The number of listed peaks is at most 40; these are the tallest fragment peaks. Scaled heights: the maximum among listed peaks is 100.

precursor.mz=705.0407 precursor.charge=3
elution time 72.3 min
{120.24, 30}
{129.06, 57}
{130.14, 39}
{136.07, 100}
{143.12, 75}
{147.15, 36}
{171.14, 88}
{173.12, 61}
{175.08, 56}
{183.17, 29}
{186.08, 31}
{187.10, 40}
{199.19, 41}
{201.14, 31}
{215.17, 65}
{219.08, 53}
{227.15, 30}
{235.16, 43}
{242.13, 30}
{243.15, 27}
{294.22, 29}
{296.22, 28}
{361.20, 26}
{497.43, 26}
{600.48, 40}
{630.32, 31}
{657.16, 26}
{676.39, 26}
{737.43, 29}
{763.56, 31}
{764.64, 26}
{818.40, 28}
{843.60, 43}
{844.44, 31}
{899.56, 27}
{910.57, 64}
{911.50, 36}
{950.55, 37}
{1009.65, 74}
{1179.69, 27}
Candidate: AVVYDNTGNGLVFYSPLKR [0.90]
PTMs: none | Precursor mass error: -0.1 ppm | Share of listed intensity explained: 38% | Bonds covered: 7 of 18 | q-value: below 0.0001 | Protein's organism: Mycolicibacterium smegmatis | Observed mass: 2112.100 Da | Residues whose order the peaks leave open: A1-V2, V3-N9, G10-L11, S15-K18
Fragment assignments: Y immonium at 136.07 | b2 at 171.14 | a2 at 143.12 | y8 at 1009.65 | y7 at 910.57 | y1 at 175.08 | y5 at 600.48 | y7 isotope at 911.50 | y6 at 763.56 | F immonium at 120.24 | y10 at 1179.69

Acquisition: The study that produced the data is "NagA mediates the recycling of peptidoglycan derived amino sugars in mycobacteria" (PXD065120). Sample origin: Mycolicibacterium smegmatis. Sample conditions: material: whole cells; medium: Middlebrook 7H9; time: mid-exponential phase (OD600 0.8); genotype: wild type. Digested with trypsin. The experiment used Orbitrap Fusion as its mass spectrometer. The fragment scans are low resolution (about ±0.5 m/z).